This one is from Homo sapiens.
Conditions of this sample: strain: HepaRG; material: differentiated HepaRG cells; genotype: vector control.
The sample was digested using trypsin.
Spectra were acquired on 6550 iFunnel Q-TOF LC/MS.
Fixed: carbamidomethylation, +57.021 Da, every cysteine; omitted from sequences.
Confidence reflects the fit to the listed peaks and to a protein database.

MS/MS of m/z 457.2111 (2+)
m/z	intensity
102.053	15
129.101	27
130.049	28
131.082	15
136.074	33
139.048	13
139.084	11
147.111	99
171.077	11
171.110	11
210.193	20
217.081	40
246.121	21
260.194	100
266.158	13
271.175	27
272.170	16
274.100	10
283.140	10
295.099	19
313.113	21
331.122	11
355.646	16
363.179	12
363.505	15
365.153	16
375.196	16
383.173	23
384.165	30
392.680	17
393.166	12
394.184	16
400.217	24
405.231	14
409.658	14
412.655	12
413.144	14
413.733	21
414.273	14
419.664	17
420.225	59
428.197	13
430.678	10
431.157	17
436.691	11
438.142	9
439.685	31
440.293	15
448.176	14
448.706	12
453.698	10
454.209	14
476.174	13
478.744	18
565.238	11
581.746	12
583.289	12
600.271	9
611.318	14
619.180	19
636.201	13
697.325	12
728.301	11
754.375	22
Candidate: ESNYCLK
Certainty: 90%
Formula: C38H60N10O14S
Intensity explained: 41%
Cleavages seen: 6 of 6
Observed mass: 912.408 Da
Peak annotations:
| m/z | ion |
|---|---|
| 102.053 | a1 |
| 129.101 | y1-H2O |
| 136.074 | imm Y |
| 147.111 | y1 |
| 217.081 | b2 |
| 260.194 | y2 |
| 313.113 | b3-H2O |
| 331.122 | b3 |
| 384.165 | y6-NH3(2+) |
| 392.680 | y6(2+) |
| 420.225 | y3 |
| 438.142 | internal NYC |
| 476.174 | b4-H2O |
| 583.289 | y4 |
| 636.201 | b5-H2O |
| 697.325 | y5 |